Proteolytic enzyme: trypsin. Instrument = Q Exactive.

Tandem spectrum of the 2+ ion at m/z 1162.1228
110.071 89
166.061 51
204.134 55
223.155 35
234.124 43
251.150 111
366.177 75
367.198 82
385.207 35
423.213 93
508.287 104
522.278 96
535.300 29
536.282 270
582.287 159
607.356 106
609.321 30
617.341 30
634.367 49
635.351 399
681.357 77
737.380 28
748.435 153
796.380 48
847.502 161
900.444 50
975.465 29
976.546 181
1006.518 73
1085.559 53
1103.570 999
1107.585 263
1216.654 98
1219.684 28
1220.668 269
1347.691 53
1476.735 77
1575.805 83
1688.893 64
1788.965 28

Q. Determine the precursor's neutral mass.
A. The expression (m/z − 1.00728) × 2 evaluates to 2322.231 Da.

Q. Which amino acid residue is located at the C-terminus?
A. Lysine, i.e. K.

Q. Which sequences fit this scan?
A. LHN[Deamidated]GLVIVEMLPPIDVSQYGK
Confidence: 99%

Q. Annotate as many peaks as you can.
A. 110.071 (immonium H) | 204.134 (y2) | 223.155 (a2) | 251.150 (b2) | 366.177 (b3) | 367.198 (y3) | 385.207 (int N[Deamidated]GLV) | 508.287 (a5) | 536.282 (b5) | 582.287 (y5) | 607.356 (a6) | 609.321 (int PPIDVS) | 617.341 (b6-H2O) | 635.351 (b6) | 681.357 (y6) | 748.435 (b7) | 796.380 (y7) | 847.502 (b8) | 976.546 (b9) | 1006.518 (y9) | 1085.559 (y10-H2O) | 1103.570 (y10) | 1107.585 (b10) | 1216.654 (y11) | 1220.668 (b11) | 1347.691 (y12) | 1476.735 (y13) | 1575.805 (y14) | 1688.893 (y15)

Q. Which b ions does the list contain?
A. b2, b3, b5, b6, b7, b8, b9, b10 and b11.

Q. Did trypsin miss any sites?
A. Zero missed sites.

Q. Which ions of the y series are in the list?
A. y2, y3, y5, y6, y7, y9, y10, y11, y12, y13, y14 and y15.

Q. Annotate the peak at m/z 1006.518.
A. m/z 1006.518 is y9: the last 9 residues (PIDVSQYGK), charge 1+.